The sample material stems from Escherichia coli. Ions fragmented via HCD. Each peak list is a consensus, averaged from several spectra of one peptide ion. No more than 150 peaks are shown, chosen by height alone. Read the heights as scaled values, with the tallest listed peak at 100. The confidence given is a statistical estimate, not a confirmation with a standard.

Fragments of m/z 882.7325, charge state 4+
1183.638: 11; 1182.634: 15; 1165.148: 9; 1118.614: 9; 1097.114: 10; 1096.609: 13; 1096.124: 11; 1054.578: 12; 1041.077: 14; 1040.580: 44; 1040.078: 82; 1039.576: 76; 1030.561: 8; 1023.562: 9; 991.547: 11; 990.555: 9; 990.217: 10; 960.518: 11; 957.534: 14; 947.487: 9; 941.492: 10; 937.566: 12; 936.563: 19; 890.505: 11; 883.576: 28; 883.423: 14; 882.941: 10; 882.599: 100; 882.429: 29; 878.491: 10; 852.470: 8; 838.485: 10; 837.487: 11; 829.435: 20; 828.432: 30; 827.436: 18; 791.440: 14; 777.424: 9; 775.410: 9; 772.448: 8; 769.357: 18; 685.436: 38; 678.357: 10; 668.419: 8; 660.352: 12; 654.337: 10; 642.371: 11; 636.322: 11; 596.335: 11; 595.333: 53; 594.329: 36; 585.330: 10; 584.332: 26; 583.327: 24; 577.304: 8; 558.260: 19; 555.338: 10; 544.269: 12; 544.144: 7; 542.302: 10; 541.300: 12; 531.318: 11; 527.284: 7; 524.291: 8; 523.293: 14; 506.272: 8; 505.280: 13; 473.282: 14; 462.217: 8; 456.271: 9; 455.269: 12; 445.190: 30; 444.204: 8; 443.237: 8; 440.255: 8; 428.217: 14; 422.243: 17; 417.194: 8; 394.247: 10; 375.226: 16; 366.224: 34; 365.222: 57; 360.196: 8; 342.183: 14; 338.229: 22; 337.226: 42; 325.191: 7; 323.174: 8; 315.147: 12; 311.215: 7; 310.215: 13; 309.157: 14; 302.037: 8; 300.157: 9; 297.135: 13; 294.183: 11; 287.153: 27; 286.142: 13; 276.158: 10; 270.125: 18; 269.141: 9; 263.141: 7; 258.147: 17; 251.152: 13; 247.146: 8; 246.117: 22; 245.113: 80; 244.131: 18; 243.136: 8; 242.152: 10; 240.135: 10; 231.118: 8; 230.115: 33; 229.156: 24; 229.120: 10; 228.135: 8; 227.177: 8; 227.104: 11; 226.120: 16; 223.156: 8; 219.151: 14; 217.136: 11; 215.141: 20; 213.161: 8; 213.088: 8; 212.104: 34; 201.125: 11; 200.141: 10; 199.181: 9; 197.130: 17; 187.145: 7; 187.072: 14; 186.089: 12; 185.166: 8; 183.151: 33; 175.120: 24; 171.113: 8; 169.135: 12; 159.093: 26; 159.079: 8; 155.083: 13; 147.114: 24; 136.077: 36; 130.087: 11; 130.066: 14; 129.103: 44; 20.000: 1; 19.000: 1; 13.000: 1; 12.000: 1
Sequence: QWFVVGELLQHLPPEDRITPIVGMLQGVVEK 90%
Molecular formula: C163H259N41O44S
Calculated monoisotopic mass: 3526.9010 Da
Matched intensity: 26%
Backbone bonds with an ion: 10 of 30
Protein's organism: Escherichia coli
Ion assignments: 147.114 y1, 276.158 y2, 375.226 y3, 531.318 y5, 960.518 y9, 1039.576 y19^2, 1096.124 y20^2, 315.147 b2, 462.217 b3, 660.352 b5, 129.103 y1-H2O, 130.087 y1-NH3, 258.147 y2-H2O, 130.066 y2-NH3^2, 1030.561 y19-H2O^2, 297.135 b2-H2O, 444.204 b3-H2O, 445.190 b3-NH3, 941.492 b8-H2O, 1054.578 b9-H2O, 1182.634 b10-H2O, 287.153 a2, 878.491 parent-NH3^4, 286.142 int VGE, 300.157 int GEL, 310.215 int PIV, 159.093 immonium W, 1040.078 y19^2 13C, 1040.580 y19^2 13C2, 1041.077 y19^2 13C3, 1096.609 y20^2 13C, 1097.114 y20^2 13C2, 1183.638 b10-H2O 13C